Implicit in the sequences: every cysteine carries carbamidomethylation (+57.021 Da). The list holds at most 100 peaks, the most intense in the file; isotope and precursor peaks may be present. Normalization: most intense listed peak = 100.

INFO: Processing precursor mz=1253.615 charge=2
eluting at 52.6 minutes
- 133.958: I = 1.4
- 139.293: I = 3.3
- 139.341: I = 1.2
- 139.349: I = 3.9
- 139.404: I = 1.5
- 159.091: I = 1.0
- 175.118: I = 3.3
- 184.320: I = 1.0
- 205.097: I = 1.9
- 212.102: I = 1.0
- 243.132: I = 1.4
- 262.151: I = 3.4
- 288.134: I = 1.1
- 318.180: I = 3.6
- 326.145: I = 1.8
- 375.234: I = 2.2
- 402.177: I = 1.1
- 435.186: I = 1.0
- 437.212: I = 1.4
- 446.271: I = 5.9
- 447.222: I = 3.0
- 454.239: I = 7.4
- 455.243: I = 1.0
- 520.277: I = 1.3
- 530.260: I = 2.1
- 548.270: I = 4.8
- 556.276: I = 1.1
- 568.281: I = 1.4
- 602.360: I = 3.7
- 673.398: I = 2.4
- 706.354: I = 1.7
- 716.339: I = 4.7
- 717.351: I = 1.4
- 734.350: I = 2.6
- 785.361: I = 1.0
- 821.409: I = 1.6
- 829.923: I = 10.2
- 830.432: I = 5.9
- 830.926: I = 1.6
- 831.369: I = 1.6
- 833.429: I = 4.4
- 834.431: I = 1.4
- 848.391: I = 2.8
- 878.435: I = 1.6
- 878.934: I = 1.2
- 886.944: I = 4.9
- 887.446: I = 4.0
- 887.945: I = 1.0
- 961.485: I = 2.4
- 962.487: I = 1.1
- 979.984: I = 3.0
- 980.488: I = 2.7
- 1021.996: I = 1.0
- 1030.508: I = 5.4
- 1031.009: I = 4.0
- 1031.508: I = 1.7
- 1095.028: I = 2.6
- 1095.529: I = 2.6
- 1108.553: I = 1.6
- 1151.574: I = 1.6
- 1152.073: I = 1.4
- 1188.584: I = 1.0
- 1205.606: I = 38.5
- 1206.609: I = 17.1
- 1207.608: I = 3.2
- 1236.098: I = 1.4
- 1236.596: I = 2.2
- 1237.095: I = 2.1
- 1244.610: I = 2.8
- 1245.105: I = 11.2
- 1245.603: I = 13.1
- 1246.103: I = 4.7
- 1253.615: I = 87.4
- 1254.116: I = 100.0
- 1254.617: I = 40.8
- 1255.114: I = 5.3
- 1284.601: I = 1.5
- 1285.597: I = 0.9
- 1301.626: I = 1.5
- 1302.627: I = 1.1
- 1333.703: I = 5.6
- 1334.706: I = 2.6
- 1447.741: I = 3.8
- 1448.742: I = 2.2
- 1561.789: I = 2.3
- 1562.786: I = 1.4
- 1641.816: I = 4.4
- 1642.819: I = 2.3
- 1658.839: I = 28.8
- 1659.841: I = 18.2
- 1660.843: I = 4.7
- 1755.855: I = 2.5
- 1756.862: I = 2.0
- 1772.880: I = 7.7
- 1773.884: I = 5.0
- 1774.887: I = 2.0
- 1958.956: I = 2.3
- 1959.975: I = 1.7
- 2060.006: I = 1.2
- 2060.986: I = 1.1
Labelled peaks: parent 2+ iso1 (1254.116); parent 2+ (1253.615); parent 2+ iso2 (1254.617); y11 (1205.606); y15 (1658.839); y15 iso1 (1659.841); y11 iso1 (1206.609); parent-NH3 2+ iso1 (1245.603); parent-NH3 2+ (1245.105); y15 2+ (829.923); y16 (1772.880); internal-PNNK (454.239); y15 2+ iso1 (830.432); y4 (446.271); y12 (1333.703); y18 2+ (1030.508); parent 2+ iso3 (1255.114); y16 iso1 (1773.884); y16 2+ (886.944); b5 (548.270); b6-H2O (716.339); y15 iso2 (1660.843); parent-NH3 2+ iso2 (1246.103); y8 (833.429); y15-NH3 (1641.816); y18 2+ iso1 (1031.009); y16 2+ iso1 (887.446); y13 (1447.741); y6 (602.360); b3 (318.180); y2 (262.151); y1 (175.118); y11 iso2 (1207.608); y17 2+ (979.984); b4 (447.222); parent-H2O 2+ (1244.610); b7 (848.391); y17 2+ iso1 (980.488); y19 2+ (1095.028); y19 2+ iso1 (1095.529); y12 iso1 (1334.706); b6 (734.350); y16-NH3 (1755.855); y9 (961.485); y7 (673.398); y17 (1958.956); y14 (1561.789); y15-NH3 iso1 (1642.819); y3 (375.234); y13 iso1 (1448.742); b5-H2O (530.260); y16 iso2 (1774.887); y16-NH3 iso1 (1756.862); b2 (205.097); internal-NPN (326.145); y17 iso1 (1959.975); y18 2+ iso2 (1031.508); a6 (706.354); y16-NH3 2+ (878.435); b7-NH3 (831.369); y10 (1108.553); y15-NH3 2+ (821.409); y20 2+ (1151.574); b11 (1301.626); b11-NH3 (1284.601); y20 2+ iso1 (1152.073); y14 iso1 (1562.786); y8 iso1 (834.431); internal-IE (243.132); a5 (520.277); y16-NH3 2+ iso1 (878.934); y18 (2060.006); internal-TWN (402.177); internal-TW (288.134); b11 iso1 (1302.627); y9 iso1 (962.487); imm. W (159.091); y11-NH3 (1188.584); internal-PNNK iso1 (455.243); internal-NP (212.102); y16 2+ iso2 (887.945); b11-NH3 iso1 (1285.597)
ID: GFIETWNPNNKPFQCAGVALSR (firm)
Formula: C112H168N32O32S | Order not fixed by the main ion series: G1-F2, G17-V18

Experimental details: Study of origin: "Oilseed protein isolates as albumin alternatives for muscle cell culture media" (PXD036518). Recorded for this sample: organism: Glycine max; material: soybean protein isolate; extract: alkaline extraction, acid precipitation, soluble at pH 7.2, ultrafiltration 3 kDa. Cleavage enzyme: trypsin. Mass spectrometer: Orbitrap Exploris 480. Fragmentation method: HCD.